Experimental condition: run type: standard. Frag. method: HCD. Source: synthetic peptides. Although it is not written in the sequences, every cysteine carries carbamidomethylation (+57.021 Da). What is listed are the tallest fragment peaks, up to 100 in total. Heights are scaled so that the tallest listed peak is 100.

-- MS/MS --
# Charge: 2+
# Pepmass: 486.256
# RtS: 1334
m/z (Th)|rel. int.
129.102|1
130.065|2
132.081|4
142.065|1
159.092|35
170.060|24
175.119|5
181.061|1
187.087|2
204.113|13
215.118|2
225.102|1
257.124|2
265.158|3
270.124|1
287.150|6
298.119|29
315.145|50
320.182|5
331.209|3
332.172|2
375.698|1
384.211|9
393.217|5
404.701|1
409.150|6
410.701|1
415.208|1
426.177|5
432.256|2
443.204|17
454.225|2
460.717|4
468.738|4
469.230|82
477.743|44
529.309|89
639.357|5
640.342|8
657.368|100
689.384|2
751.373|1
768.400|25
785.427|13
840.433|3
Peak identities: 175.119 is y1 +R, 331.209 is y3 +GV, 432.256 is y4 +T, 529.309 is y5 +P, 265.158 is y5^2, 657.368 is y6 +Q, 785.427 is y7 +Q, 393.217 is y7^2, 315.145 is b2 +WQ, 443.204 is b3 +Q, 639.357 is y6-H2O, 640.342 is y6-NH3, 320.182 is y6-H2O^2, 768.400 is y7-NH3, 384.211 is y7-H2O^2, 298.119 is b2-NH3, 426.177 is b3-NH3, 287.150 is a2, 415.208 is a3, 477.743 is precursor-NH3^2, 257.124 is QQ internal, 159.092 is W immonium
Peptide: WQQPTGVR
Confidence: very strong, 99%
Mods: none; Formula: C43H66N14O12; Monoisotopic mass: 970.4985 Da; Explained intensity: 74%; Observed mass: 970.497 Da